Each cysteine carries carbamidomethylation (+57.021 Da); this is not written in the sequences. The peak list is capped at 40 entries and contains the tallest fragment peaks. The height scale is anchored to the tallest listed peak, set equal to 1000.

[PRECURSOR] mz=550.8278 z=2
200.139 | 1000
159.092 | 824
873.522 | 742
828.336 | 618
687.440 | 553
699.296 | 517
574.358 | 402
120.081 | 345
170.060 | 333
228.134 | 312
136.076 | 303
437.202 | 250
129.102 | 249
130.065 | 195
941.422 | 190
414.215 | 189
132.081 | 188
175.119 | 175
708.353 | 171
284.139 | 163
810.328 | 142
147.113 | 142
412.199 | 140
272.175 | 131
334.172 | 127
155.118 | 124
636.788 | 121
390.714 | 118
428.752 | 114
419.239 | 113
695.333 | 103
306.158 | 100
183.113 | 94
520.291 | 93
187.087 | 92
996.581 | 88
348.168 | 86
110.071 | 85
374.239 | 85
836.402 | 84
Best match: NLWISLGAVK, almost certain, 99%
PTMs: none
Calculated mass: 1099.6390 Da
Precursor error: +1.9 ppm
Protein: UTP--glucose-1-phosphate uridylyltransferase (Ugp2, Q91ZJ5)
Residues: 331-340
Observed mass: 1099.641 Da
Cleavage: one end was not made by the enzyme
Explained peaks:
129.10 → y1-H2O
147.11 → y1
159.09 → Imm-W
200.14 → a2
228.13 → b2
374.24 → y4
414.22 → b3
428.75 → y8-NH3^2
574.36 → y6
687.44 → y7
873.52 → y8

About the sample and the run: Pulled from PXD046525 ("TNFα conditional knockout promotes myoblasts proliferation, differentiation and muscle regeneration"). The sample was sourced from Mus musculus. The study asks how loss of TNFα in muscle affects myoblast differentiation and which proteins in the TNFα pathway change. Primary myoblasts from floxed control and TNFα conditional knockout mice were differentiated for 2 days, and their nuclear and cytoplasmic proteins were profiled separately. Sample conditions: material: primary myoblasts; genotype: floxed control (Tnf flox); time: 2 days differentiation; extract: cytoplasmic protein fraction. The peptides result from digestion with trypsin. The spectra come from Orbitrap Exploris 480, and fragmentation was by HCD.